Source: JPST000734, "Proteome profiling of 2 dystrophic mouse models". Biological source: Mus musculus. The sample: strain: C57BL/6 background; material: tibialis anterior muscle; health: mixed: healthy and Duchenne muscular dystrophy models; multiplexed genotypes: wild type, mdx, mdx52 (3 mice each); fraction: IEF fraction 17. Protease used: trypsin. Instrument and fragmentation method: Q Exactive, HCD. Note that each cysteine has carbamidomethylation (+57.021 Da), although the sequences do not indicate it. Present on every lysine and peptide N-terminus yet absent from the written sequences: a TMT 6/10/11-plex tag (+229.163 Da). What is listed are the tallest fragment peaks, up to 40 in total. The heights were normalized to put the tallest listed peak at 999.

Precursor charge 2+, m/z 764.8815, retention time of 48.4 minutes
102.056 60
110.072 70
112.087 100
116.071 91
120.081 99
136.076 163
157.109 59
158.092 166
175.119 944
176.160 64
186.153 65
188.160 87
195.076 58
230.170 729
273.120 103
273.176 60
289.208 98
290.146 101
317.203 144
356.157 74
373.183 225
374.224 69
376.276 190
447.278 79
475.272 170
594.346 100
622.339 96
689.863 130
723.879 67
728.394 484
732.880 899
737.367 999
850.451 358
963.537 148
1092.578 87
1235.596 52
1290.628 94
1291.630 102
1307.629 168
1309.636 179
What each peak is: {"175.119": "y_1 +R", "290.146": "y_2 +D", "317.203": "b_1 +S", "374.224": "b_2 +G", "475.272": "b_3 +T", "622.339": "b_4 +F", "737.367": "b_5 +D", "850.451": "b_6 +L", "963.537": "b_7 +L", "1092.578": "b_8 +E", "157.109": "y_1-18", "158.092": "y_1-17", "273.120": "y_2-17", "373.183": "y_3-64", "728.394": "y_6-64", "289.208": "a_1", "447.278": "a_3", "594.346": "a_4", "732.880": "p-64^2", "102.056": "imm E", "112.087": "imm R-17", "120.081": "imm F", "230.170": "intact tag"}
Match: SGTFDLLEM(ox)DR, very high, 99%
Formula: C62[13C]4H106N15[15N]O23S | Precursor mass error: +2.8 ppm | Explained intensity: 79% | Backbone bonds with an ion: 10 of 10 | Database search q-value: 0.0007 | Source protein: 4'-phosphopantetheine phosphatase (Pank4, Q80YV4) | Taxon: Mus musculus